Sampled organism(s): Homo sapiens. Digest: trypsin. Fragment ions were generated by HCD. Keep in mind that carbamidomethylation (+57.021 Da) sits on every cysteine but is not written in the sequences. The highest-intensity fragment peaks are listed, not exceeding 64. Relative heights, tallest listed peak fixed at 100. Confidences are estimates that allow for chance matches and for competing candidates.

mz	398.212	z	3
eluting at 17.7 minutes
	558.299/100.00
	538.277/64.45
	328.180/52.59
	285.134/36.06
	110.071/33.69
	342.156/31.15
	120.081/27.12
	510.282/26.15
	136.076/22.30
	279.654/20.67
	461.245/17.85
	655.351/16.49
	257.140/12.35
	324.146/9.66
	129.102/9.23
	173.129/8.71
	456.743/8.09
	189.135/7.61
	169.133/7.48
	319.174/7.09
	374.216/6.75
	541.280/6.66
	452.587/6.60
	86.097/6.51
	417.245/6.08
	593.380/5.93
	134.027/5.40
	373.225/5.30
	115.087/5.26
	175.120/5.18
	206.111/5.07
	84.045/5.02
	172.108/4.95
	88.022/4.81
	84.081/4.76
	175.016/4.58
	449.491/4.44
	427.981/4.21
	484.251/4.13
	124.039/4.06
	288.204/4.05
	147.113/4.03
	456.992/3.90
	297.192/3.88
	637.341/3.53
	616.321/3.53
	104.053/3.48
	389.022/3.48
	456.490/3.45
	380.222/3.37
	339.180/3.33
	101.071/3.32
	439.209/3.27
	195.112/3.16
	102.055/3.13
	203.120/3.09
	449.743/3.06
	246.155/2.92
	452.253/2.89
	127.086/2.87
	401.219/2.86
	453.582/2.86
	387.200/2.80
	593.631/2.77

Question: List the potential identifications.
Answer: HFGPVPPSQGR(+14.02) 99%

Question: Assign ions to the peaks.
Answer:
  84.045 immonium Q-NH3
  101.071 immonium Q
  110.071 immonium H
  120.081 immonium F
  172.108 y1-NH3
  189.135 y1
  195.112 int PP
  246.155 y2
  257.140 a2
  279.654 y5++
  285.134 b2
  319.174 y6-H2O++
  324.146 b3-H2O
  328.180 y6++
  342.156 b3
  374.216 y3
  401.219 int FGPV
  439.209 b4
  461.245 y4
  510.282 a5
  538.277 b5
  558.299 y5
  637.341 y6-H2O
  655.351 y6

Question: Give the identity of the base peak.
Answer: At m/z 558.299: y5, corresponding to the last 5 residues (PSQGR), charge 1+.

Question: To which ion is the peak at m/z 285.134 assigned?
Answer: Assignment for m/z 285.134: b2, i.e. the first 2 residues (HF), charge 1+.

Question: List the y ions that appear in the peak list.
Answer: y1, y2, y3, y4, y5 and y6.

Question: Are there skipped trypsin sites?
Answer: The peptide contains none.